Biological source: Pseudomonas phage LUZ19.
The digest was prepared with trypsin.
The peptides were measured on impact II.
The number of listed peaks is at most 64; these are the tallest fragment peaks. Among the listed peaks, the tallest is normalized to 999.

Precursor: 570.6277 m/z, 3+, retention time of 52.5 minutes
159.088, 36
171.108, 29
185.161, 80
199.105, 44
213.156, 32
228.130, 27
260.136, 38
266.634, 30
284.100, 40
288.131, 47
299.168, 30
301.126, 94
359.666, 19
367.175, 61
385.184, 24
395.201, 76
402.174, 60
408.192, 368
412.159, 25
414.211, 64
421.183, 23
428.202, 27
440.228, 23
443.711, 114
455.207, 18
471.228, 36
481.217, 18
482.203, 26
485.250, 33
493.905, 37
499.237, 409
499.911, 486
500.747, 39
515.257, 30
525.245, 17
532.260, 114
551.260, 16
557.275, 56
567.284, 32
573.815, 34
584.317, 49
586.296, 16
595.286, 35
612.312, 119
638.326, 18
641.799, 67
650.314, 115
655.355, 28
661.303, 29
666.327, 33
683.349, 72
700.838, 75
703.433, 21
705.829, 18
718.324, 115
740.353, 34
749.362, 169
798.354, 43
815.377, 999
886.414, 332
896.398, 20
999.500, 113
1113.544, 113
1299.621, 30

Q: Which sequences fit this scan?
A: IVPTWNLAPGEHYGR
Confidence in the match: firm

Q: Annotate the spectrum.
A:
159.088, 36 [n/a]
171.108, 29 [n/a]
185.161, 80 [n/a]
199.105, 44 [n/a]
213.156, 32 [b2]
228.130, 27 [n/a]
260.136, 38 [n/a]
266.634, 30 [y4++]
284.100, 40 [n/a]
288.131, 47 [internal-TW]
299.168, 30 [internal-NLA]
301.126, 94 [internal-WN]
359.666, 19 [y6++]
367.175, 61 [internal-PTW-H2O]
385.184, 24 [internal-PTW]
395.201, 76 [y3]
402.174, 60 [internal-TWN]
408.192, 368 [y7++]
412.159, 25 [n/a]
414.211, 64 [internal-WNL]
421.183, 23 [internal-PGEH]
428.202, 27 [n/a]
440.228, 23 [n/a]
443.711, 114 [y8++]
455.207, 18 [n/a]
471.228, 36 [n/a]
481.217, 18 [n/a]
482.203, 26 [n/a]
485.250, 33 [internal-WNLA]
493.905, 37 [n/a]
499.237, 409 [n/a]
499.911, 486 [y13+++]
500.747, 39 [n/a]
515.257, 30 [internal-TWNL]
525.245, 17 [n/a]
532.260, 114 [y4]
551.260, 16 [n/a]
557.275, 56 [y10++]
567.284, 32 [n/a]
573.815, 34 [n/a]
584.317, 49 [n/a]
586.296, 16 [n/a]
595.286, 35 [n/a]
612.312, 119 [internal-PTWNL]
638.326, 18 [n/a]
641.799, 67 [y11-NH3++]
650.314, 115 [y11++]
655.355, 28 [n/a]
661.303, 29 [y5]
666.327, 33 [n/a]
683.349, 72 [internal-PTWNLA]
700.838, 75 [y12++]
703.433, 21 [n/a]
705.829, 18 [n/a]
718.324, 115 [y6]
740.353, 34 [y13-H2O++]
749.362, 169 [y13++]
798.354, 43 [y7-NH3]
815.377, 999 [y7]
886.414, 332 [y8]
896.398, 20 [n/a]
999.500, 113 [y9]
1113.544, 113 [y10]
1299.621, 30 [y11]